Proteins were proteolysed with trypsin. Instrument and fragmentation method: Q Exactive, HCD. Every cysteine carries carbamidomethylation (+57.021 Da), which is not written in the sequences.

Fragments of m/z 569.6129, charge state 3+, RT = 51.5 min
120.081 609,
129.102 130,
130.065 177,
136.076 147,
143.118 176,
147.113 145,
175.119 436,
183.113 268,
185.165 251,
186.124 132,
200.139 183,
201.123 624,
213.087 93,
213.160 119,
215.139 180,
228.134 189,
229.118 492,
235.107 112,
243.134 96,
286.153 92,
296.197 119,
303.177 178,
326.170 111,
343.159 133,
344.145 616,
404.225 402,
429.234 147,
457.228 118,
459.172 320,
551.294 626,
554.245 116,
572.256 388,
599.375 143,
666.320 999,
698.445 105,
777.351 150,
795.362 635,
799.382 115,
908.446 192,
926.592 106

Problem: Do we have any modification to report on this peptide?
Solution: No reportable modification.

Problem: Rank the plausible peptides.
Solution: IDDIDLNLEDFTQR (99%)

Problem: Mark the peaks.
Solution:
  120.081 immonium F
  175.119 y1
  200.139 int(LN-CO)
  201.123 a2
  215.139 int(LE-CO)
  228.134 int(LN)
  229.118 b2
  243.134 int(LE)
  286.153 y2-NH3
  303.177 y2
  343.159 int(DLN)
  344.145 b3
  404.225 y3
  429.234 a4
  457.228 b4
  459.172 int(DDID)
  551.294 y4
  554.245 b5-H2O
  572.256 b5
  666.320 y5
  777.351 y6-H2O
  795.362 y6
  799.382 b7
  908.446 y7

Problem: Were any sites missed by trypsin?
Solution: Zero missed sites.

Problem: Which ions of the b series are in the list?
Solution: b2, b3, b4, b5 and b7.

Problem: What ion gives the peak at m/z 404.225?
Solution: Peak at m/z 404.225, assigned y3: the last 3 residues (TQR), charge 1+.

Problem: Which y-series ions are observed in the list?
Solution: y1, y2, y3, y4, y5, y6 and y7.